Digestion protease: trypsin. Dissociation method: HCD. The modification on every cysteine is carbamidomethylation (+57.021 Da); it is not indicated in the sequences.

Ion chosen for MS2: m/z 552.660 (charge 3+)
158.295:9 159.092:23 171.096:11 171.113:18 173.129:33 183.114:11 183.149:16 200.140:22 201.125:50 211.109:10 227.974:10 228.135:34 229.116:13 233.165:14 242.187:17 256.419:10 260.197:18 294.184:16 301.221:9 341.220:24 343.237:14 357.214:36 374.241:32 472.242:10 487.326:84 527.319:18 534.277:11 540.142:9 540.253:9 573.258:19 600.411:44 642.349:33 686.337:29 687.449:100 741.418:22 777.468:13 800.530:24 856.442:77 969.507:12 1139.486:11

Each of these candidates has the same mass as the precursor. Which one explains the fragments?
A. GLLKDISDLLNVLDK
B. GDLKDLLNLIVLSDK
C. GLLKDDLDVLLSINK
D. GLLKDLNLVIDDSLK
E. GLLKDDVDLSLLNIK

Option E. Number of matched b and y ions: 2 for A, 1 for B, 6 for C, 3 for D and 11 for E.

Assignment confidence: 99%
Matched peaks:
mz,ion
171.11,b2
173.13,int LS-28
183.11,int LS-18
200.14,int LN-28
201.13,int LS
228.14,int LN
242.19,y2-18
260.20,y2
341.22,int LLN
357.21,y3-17
374.24,y3
472.24,int LKDD
487.33,y4
527.32,b5
600.41,y5
642.35,b6
687.45,y6
741.42,b7
800.53,y7
856.44,b8